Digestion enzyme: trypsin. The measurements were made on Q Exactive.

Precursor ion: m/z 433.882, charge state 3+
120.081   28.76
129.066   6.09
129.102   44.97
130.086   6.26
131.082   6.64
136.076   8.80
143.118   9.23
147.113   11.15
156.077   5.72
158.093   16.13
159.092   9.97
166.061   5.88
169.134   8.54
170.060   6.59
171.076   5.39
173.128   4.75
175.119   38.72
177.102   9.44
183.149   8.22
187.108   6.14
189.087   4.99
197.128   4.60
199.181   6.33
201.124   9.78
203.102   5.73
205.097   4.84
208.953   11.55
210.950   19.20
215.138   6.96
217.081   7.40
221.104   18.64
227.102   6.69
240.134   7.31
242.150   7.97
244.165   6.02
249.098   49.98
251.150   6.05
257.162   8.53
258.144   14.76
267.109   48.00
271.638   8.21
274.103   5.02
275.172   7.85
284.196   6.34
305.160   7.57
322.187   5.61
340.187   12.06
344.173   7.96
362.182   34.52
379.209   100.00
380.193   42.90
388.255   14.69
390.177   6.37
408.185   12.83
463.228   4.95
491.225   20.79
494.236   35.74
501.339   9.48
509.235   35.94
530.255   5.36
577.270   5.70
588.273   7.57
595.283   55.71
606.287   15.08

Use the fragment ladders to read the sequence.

The neutral mass is 1298.624 Da for the 3+ precursor at m/z 433.882.

y series (read from the C-terminus; start 19.018, water plus a proton):
y1 175.119: +156.101 = R
y2 322.187: +147.068 = F
y3 379.209: +57.022 = G
y4 494.236: +115.027 = D
y5 595.283: +101.047 = T
From the final y ion to the full peptide (MH+): 704.35 = residues left unassigned

b ions in order from the N-terminus, measured from a proton (1.007):
b2 267.109: +266.102 = a gap that fits E + H (order open)
b3 380.193: +113.084 = L/I
b4 509.235: +129.042 = E
b5 606.287: +97.052 = P

Between the cleavages of b 606.287 and y 595.283, by the precursor mass: 99.07 = V

Result: <266.102>LEPVTDGFR, incomplete where a mass is shown. L is written for L/I.

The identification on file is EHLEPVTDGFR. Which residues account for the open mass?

- EH: calculated 266.102, observed 266.102
Calculated mass 1298.626 Da; observed 1298.624 Da.

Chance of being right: 0.99
Assigned peaks: {"y3": 379.209, "y5": 595.283, "b2-H2O": 249.098, "b2": 267.109, "b3": 380.193, "y1": 175.119, "b4": 509.235, "y4": 494.236, "b3-H2O": 362.182, "F immonium": 120.081, "b4-H2O": 491.225, "y1-NH3": 158.093, "b5": 606.287, "internal-LEP": 340.187, "internal-VT": 201.124, "internal-GF-CO": 177.102, "internal-PV-CO": 169.134, "b6-H2O 2+": 344.173, "y2-NH3": 305.160, "b5-H2O": 588.273, "internal-TD": 217.081, "internal-EP": 227.102, "internal-HL": 251.150, "y5-H2O": 577.270, "y2": 322.187, "internal-TDG": 274.103, "internal-TD-CO": 189.087, "internal-GF": 205.097, "internal-VT-CO": 173.128, "internal-PV": 197.128}